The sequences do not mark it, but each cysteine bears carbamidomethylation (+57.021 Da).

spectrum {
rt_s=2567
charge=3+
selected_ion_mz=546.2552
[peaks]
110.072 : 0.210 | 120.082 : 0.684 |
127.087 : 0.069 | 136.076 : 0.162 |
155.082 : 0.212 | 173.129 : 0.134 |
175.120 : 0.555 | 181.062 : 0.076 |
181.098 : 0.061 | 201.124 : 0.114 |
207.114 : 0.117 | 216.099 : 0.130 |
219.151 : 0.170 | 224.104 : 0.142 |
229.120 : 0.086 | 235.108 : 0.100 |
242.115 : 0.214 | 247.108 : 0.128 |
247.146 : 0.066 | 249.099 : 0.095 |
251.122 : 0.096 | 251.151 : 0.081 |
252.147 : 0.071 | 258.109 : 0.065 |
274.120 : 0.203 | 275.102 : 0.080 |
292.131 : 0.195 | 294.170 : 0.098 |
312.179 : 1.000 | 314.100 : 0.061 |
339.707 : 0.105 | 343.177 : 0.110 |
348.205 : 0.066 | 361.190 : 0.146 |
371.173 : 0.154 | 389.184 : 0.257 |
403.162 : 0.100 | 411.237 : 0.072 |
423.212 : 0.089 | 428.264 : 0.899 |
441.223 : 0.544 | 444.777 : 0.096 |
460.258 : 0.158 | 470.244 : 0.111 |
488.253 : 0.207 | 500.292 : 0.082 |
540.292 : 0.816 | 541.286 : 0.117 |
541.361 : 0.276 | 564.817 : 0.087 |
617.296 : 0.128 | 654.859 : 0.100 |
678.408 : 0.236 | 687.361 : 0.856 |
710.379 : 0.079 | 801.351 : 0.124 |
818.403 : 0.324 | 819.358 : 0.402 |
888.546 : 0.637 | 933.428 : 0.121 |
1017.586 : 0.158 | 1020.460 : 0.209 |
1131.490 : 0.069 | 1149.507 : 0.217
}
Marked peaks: 175.120 is y1 +R, 312.179 is y2 +H, 441.223 is y3 +E, 540.292 is y4 +V, 687.361 is y5 +F, 818.403 is y6 +M, 933.428 is y7 +D, 1020.460 is y8 +S, 1149.507 is y9 +E, 155.082 is b2 +PG, 242.115 is b3 +S, 389.184 is b4 +F, 488.253 is b5 +V, 617.296 is b6 +E, 819.358 is b8 +SD, 294.170 is y2-H2O, 423.212 is y3-H2O, 1131.490 is y9-H2O, 224.104 is b3-H2O, 371.173 is b4-H2O, 470.244 is b5-H2O, 801.351 is b8-H2O, 127.087 is a2, 361.190 is a4, 460.258 is a5, 201.124 is internal-VE-CO, 207.114 is internal-SF-CO, 219.151 is internal-FV-CO, 229.120 is internal-VE, 235.108 is internal-SF, 247.146 is internal-FV, 274.120 is internal-GSF-H2O, 292.131 is internal-GSF, 110.072 is imm(H), 120.082 is imm(F)
Shortlist: {"PGSFVESDMFVEHR": "very high"}
Modified residues: none
Theoretical neutral mass: 1635.7351 Da
Precursor mass error: +5.3 ppm
Explained intensity: 67%
Source protein: Propionyl-CoA carboxylase beta chain, mitochondrial (PCCB, P05166)
Residues: 76-89
Observed mass: 1635.744 Da

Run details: Source organism: Homo sapiens. Peptides were fragmented with HCD.